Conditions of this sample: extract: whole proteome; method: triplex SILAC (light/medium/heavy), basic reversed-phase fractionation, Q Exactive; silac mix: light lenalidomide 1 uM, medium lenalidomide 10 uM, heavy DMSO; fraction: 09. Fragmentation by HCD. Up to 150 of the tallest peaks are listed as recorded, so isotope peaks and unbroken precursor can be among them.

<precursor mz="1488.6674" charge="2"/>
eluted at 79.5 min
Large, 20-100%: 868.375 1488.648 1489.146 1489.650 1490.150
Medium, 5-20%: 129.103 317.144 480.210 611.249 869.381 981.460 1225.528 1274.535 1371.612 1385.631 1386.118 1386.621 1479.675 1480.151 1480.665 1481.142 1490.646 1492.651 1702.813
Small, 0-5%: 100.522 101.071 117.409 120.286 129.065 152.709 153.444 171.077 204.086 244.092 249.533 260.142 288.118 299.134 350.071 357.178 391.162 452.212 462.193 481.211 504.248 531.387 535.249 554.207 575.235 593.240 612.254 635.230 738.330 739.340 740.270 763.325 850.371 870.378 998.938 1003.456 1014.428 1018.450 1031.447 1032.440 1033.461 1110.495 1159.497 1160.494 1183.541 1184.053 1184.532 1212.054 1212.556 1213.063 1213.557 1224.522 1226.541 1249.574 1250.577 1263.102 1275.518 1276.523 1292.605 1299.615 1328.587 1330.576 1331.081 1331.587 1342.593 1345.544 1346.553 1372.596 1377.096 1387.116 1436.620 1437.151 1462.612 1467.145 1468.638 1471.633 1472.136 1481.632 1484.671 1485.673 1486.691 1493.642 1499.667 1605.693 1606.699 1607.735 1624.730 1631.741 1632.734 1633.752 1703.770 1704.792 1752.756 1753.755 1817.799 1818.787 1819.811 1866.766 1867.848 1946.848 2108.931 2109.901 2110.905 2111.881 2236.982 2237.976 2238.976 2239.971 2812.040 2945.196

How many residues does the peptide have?
The peptide has 25 residues.

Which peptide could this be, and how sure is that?
STQYMKEYQDAFLFNELKGETMDTS
P(correct): 99%

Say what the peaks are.
mz,ion
101.071,immonium Q
171.077,b_2-H2O
244.092,internal QD
260.142,internal MK
288.118,internal GET
299.134,b_3-H2O
317.144,b_3
357.178,internal NEL
391.162,internal FNE
452.212,a_4
462.193,b_4-H2O
480.210,b_4
481.211,b_4 isotope
554.207,y_5
593.240,b_5-H2O
611.249,b_5
612.254,b_5 isotope
739.340,b_6
740.270,y_7
850.371,b_7-H2O
868.375,b_7
869.381,b_7 isotope
870.378,b_7 2nd isotope
981.460,y_9
1003.456,a_8
1014.428,b_8-NH3
1031.447,b_8
1110.495,y_10
1159.497,b_9
1183.541,y_20++
1212.054,b_20++
1212.556,b_20++ isotope
1213.063,b_20++ 2nd isotope
1213.557,b_20++ 3rd isotope
1224.522,y_11
1225.528,y_11 isotope
1226.541,y_11 2nd isotope
1274.535,b_10
1330.576,y_22++
1331.081,y_22++ isotope
1331.587,y_22++ 2nd isotope
1345.544,b_11
1346.553,b_11 isotope
1371.612,y_12
1377.096,b_23-NH3++
1385.631,b_23++
1386.118,y_23-NH3++
1386.621,y_23-NH3++ isotope
1387.116,y_23-NH3++ 2nd isotope
1436.620,y_24-NH3++
1479.675,p-H2O++
1480.151,p-NH3++
1480.665,p-NH3++ isotope
1484.671,y_13
1485.673,y_13 isotope
1492.651,b_12
1605.693,b_13
1606.699,b_13 isotope
1631.741,y_14
1632.734,y_14 isotope
1633.752,y_14 2nd isotope
1702.813,y_15
1752.756,b_14
1753.755,b_14 isotope
1817.799,y_16
1818.787,y_16 isotope
2108.931,b_17
2237.976,y_19
2238.976,y_19 isotope
2239.971,y_19 2nd isotope

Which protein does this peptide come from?
RuvB-like 2 (RUVBL2, Q9Y230), residues 439 to 463.